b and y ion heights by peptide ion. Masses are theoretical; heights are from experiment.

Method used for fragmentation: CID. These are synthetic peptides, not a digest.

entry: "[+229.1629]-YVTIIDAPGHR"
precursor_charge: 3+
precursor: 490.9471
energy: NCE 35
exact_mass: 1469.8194
masses: [175.119, 233.630, 269.148, 312.178, 326.662, 369.199, 383.204, 393.234, 439.746, 466.252, 537.289, 593.350, 648.861, 652.316, 706.434, 765.400, 819.518, 934.545, 1005.582]
heights: [7, 23, 17, 3, 6, 11, 23, 5, 4, 88, 20, 23, 9, 62, 100, 12, 7, 15, 7]
assignment: ["y1+", "y4++", "y5++", "y2+", "y6++", "y3+", "y7++", "b1+", "y8++", "y4+", "y5+", "b3+", "b10++", "y6+", "b4+", "y7+", "b5+", "b6+", "b7+"]

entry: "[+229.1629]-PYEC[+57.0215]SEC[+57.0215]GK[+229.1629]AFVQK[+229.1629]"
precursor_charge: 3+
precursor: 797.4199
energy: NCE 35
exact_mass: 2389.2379
masses: [302.205, 375.739, 376.276, 490.286, 504.334, 589.887, 603.403, 618.397, 619.329, 698.413, 750.471, 779.360, 785.376, 806.450, 820.894, 821.508, 866.392, 886.465, 894.428, 943.963, 950.987, 995.434, 1007.992, 1032.518, 1155.465, 1178.766, 1212.486, 1235.788, 1395.818, 1524.861, 1569.744, 1611.893, 1640.781, 1787.850, 1886.918]
heights: [1, 2, 41, 16, 44, 19, 48, 31, 45, 73, 47, 28, 62, 19, 41, 69, 9, 49, 100, 64, 26, 34, 70, 21, 7, 2, 7, 2, 1, 5, 1, 1, 1, 5, 2]
assignment: ["y3++", "y4++", "y1+", "b2+", "y2+", "y6++", "y3+", "y7++", "b3+", "y8++", "y4+", "b4+", "b9++", "y10++", "b10++", "y5+", "b5+", "y11++", "b11++", "b12++", "y12++", "b6+", "b13++", "y13++", "b7+", "y6+", "b8+", "y7+", "y8+", "y9+", "b9+", "y10+", "b10+", "b11+", "b12+"]

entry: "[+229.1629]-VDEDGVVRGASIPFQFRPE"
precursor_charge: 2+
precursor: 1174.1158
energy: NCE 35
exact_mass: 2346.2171
masses: [444.266, 573.308, 676.341, 688.335, 745.357, 823.410, 830.452, 844.425, 887.965, 900.478, 920.462, 943.493, 952.487, 974.012, 1010.000, 1033.547, 1052.063, 1099.594, 1100.589, 1120.579, 1156.616, 1191.616, 1227.653, 1248.637, 1314.685, 1427.769, 1503.807, 1659.897]
heights: [7, 2, 2, 27, 2, 1, 100, 3, 8, 2, 14, 12, 50, 3, 4, 3, 15, 4, 12, 4, 12, 3, 1, 13, 1, 5, 1, 23]
assignment: ["b2+", "b3+", "y5+", "b4+", "b5+", "y6+", "y15++", "b6+", "y16++", "b15++", "y7+", "b7+", "y17++", "b16++", "y18++", "y8+", "b17++", "b8+", "b18++", "y9+", "b9+", "y10+", "b10+", "y11+", "b11+", "b12+", "y13+", "y15+"]

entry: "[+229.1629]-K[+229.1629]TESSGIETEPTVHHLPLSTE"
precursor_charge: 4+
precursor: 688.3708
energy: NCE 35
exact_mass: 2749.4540
masses: [249.108, 336.140, 409.263, 449.224, 452.779, 487.584, 516.777, 524.806, 530.598, 546.277, 567.301, 568.293, 581.348, 587.428, 615.828, 645.322, 645.869, 652.354, 659.361, 680.349, 696.393, 698.041, 722.018, 730.873, 735.735, 760.914, 768.086, 795.394, 796.420, 805.781, 817.518, 834.792, 851.936, 859.964, 868.474, 880.447, 909.498, 933.479, 967.479, 978.028, 1032.547, 1048.604, 1103.099, 1230.648]
heights: [4, 2, 3, 2, 1, 1, 2, 8, 1, 17, 2, 2, 14, 3, 22, 7, 24, 14, 6, 4, 9, 39, 2, 7, 100, 56, 9, 2, 8, 40, 3, 16, 2, 4, 5, 2, 7, 3, 1, 4, 2, 2, 5, 5]
assignment: ["y2+", "y3+", "b3++", "y4+", "b4++", "y13+++", "y9++", "b6++", "y14+++", "y5+", "y10++", "y15+++", "b7++", "b1+", "y11++", "y18+++", "b8++", "b14+++", "y6+", "y12++", "b9++", "b15+++", "y20+++", "y13++", "b16+++", "b10++", "b17+++", "y14++", "y7+", "b18+++", "b3+", "b19+++", "y15++", "b12++", "b20+++", "y16++", "b13++", "y8+", "y18++", "b14++", "y9+", "b6+", "b16++", "y11+"]

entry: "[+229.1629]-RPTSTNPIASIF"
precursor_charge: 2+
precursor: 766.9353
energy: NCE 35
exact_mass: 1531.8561
masses: [279.170, 386.271, 443.751, 483.324, 492.277, 548.819, 584.372, 627.854, 647.376, 671.404, 684.396, 886.494, 1096.631, 1147.599, 1167.668, 1254.700]
heights: [1, 5, 8, 3, 24, 35, 63, 100, 3, 2, 39, 16, 9, 3, 9, 7]
assignment: ["y2+", "b1+", "b6++", "b2+", "b7++", "b8++", "b3+", "b10++", "y6+", "b4+", "b11++", "b6+", "b8+", "y11+", "b9+", "b10+"]

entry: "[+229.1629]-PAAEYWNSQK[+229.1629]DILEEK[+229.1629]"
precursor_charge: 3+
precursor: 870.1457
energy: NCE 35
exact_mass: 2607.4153
masses: [376.276, 398.260, 469.297, 488.282, 505.318, 598.340, 634.361, 666.911, 730.940, 747.445, 761.403, 774.456, 817.441, 831.477, 860.529, 874.954, 924.517, 931.496, 947.482, 975.556, 988.038, 1006.049, 1052.559, 1061.525, 1070.570, 1106.089, 1141.607, 1148.557, 1276.616]
heights: [33, 19, 16, 5, 23, 40, 28, 7, 14, 28, 26, 100, 44, 33, 42, 9, 21, 28, 16, 28, 28, 35, 40, 19, 5, 5, 9, 9, 2]
assignment: ["y1+", "b2+", "b3+", "y6++", "y2+", "b4+", "y3+", "y7++", "y8++", "y4+", "b5+", "y9++", "b10++", "y10++", "y5+", "b11++", "y11++", "b12++", "b6+", "y6+", "b13++", "y12++", "b14++", "b7+", "y13++", "y14++", "y15++", "b8+", "b9+"]

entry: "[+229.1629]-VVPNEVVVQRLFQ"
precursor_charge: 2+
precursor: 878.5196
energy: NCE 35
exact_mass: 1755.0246
masses: [329.239, 428.307, 563.330, 639.403, 691.389, 714.404, 768.445, 790.457, 805.485, 867.514, 889.525, 966.582, 988.594, 1065.651, 1117.636, 1193.709, 1231.679, 1328.732, 1427.801]
heights: [76, 100, 8, 5, 11, 8, 27, 16, 78, 11, 11, 19, 19, 8, 5, 3, 3, 73, 11]
assignment: ["b1+", "b2+", "y4+", "b4+", "y5+", "y12++", "b5+", "y6+", "b12++", "b6+", "y7+", "b7+", "y8+", "b8+", "y9+", "b9+", "y10+", "y11+", "y12+"]

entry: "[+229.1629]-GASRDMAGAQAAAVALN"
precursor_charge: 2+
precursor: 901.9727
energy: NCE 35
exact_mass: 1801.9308
masses: [416.250, 487.287, 587.795, 601.362, 623.314, 658.833, 694.351, 716.389, 743.885, 757.420, 779.404, 828.457, 835.946, 847.429, 885.479, 918.466, 975.488, 1046.525, 1087.556, 1174.584, 1245.621, 1316.658, 1387.695, 1486.763, 1557.801]
heights: [1, 2, 7, 1, 8, 22, 50, 11, 72, 2, 100, 1, 58, 2, 13, 2, 1, 2, 1, 3, 2, 4, 4, 3, 1]
assignment: ["y4+", "y5+", "b10++", "b4+", "b11++", "b12++", "b13++", "b5+", "b14++", "y8+", "b15++", "y9+", "b16++", "b6+", "y10+", "b7+", "b8+", "b9+", "y12+", "b10+", "b11+", "b12+", "b13+", "b14+", "b15+"]

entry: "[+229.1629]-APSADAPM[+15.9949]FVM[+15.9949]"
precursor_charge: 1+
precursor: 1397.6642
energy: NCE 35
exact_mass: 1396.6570
masses: [485.292, 556.329, 656.278, 671.356, 727.315, 742.393, 839.446, 986.481, 1097.464, 1133.550, 1232.618]
heights: [2, 5, 11, 99, 7, 48, 2, 5, 40, 20, 100]
assignment: ["b3+", "b4+", "y5+", "b5+", "y6+", "b6+", "b7+", "b8+", "y10+", "b9+", "b10+"]

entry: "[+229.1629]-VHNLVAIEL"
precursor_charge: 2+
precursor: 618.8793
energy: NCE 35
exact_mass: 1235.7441
masses: [261.145, 347.216, 374.229, 396.750, 432.269, 445.266, 466.298, 488.811, 544.334, 553.332, 580.340, 693.424, 792.493, 863.530, 976.614]
heights: [3, 7, 3, 16, 85, 2, 2, 38, 3, 100, 1, 5, 16, 14, 16]
assignment: ["y2+", "b4++", "y3+", "b5++", "b6++", "y4+", "b2+", "b7++", "y5+", "b8++", "b3+", "b4+", "b5+", "b6+", "b7+"]

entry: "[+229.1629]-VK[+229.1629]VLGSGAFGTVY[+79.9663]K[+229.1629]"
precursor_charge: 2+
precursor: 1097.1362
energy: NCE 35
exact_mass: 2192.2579
masses: [329.239, 376.276, 550.366, 585.884, 619.305, 648.315, 659.418, 686.497, 687.929, 704.857, 718.374, 738.453, 754.392, 785.565, 787.987, 819.422, 876.443, 898.649, 909.502, 933.021, 955.670, 1023.511, 1042.703, 1099.724, 1151.570, 1170.761, 1238.602, 1295.623, 1317.829, 1374.851, 1408.708, 1475.899, 1507.776, 1574.967, 1817.997, 1865.034]
heights: [4, 22, 3, 3, 42, 1, 6, 88, 19, 2, 19, 6, 4, 88, 7, 20, 41, 100, 19, 33, 44, 37, 43, 16, 32, 53, 20, 52, 67, 18, 32, 22, 19, 26, 10, 6]
assignment: ["b1+", "y1+", "b7++", "b8++", "y2+", "y10++", "b9++", "b2+", "b10++", "y11++", "y3+", "b11++", "y12++", "b3+", "b12++", "y4+", "y5+", "b4+", "b13++", "y13++", "b5+", "y6+", "b6+", "b7+", "y8+", "b8+", "y9+", "y10+", "b9+", "b10+", "y11+", "b11+", "y12+", "b12+", "b13+", "y13+"]

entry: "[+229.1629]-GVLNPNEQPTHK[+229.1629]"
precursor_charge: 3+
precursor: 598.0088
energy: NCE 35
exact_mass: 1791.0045
masses: [257.171, 287.192, 307.695, 356.221, 376.276, 386.260, 420.250, 484.772, 499.344, 513.335, 590.320, 613.387, 614.382, 647.341, 703.883, 708.875, 710.440, 711.435, 753.417, 824.483, 839.494, 953.525, 968.536, 1081.584, 1082.579, 1279.684]
heights: [21, 1, 4, 30, 31, 8, 4, 4, 17, 25, 10, 92, 45, 2, 3, 7, 8, 100, 1, 14, 2, 32, 3, 28, 16, 2]
assignment: ["y2++", "b1+", "y3++", "y4++", "y1+", "b2+", "y5++", "y6++", "b3+", "y2+", "y8++", "b4+", "y3+", "y9++", "y10++", "b11++", "b5+", "y4+", "y11++", "b6+", "y5+", "b7+", "y6+", "b8+", "y7+", "b10+"]